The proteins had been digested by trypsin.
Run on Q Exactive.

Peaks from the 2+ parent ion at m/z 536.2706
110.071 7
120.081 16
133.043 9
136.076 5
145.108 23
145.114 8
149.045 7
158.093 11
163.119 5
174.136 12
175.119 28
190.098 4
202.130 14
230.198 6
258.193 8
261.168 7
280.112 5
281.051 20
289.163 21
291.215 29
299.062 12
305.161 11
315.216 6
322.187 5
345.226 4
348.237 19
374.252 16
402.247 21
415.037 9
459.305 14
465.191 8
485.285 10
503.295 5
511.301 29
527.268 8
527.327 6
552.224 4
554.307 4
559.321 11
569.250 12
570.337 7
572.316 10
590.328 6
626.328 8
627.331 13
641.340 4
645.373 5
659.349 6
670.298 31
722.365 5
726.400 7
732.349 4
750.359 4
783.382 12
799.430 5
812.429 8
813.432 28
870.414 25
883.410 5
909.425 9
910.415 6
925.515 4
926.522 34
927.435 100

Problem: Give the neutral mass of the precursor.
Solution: By the relation M = (m/z − 1.00728) × 2, M is 1070.527 Da.

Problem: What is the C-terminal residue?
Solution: It is arginine (R).

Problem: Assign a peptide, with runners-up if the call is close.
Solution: [+144.1021]-GSITSC[+57.0215]FR [confident, 99%]

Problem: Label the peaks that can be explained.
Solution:
  120.081 imm F
  133.043 imm C(cam)
  145.108 cleaved tag
  158.093 y(1)-NH3
  174.136 a(1)
  175.119 y(1)
  202.130 b(1)
  261.168 a(2)
  289.163 b(2)
  305.161 y(2)-NH3
  322.187 y(2)
  374.252 a(3)
  402.247 b(3)
  465.191 y(3)-NH3
  485.285 b(4)-H2O
  503.295 b(4)
  527.268 precursor-H2O(2+)
  552.224 y(4)-NH3
  569.250 y(4)
  572.316 b(5)-H2O
  590.328 b(5)
  670.298 y(5)
  722.365 a(6)
  732.349 b(6)-H2O
  750.359 b(6)
  783.382 y(6)
  870.414 y(7)

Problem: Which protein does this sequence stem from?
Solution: Protein STPG4 (Stpg4, Q9DAG5), residues 191 to 198.

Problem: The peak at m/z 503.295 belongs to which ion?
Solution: Identity of m/z 503.295: b(4) - the first 4 residues (GSIT), charge 1+.

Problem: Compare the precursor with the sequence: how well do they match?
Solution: The error is -3.2 ppm, given a calculated m/z of 536.2723.

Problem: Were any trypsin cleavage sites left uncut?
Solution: No.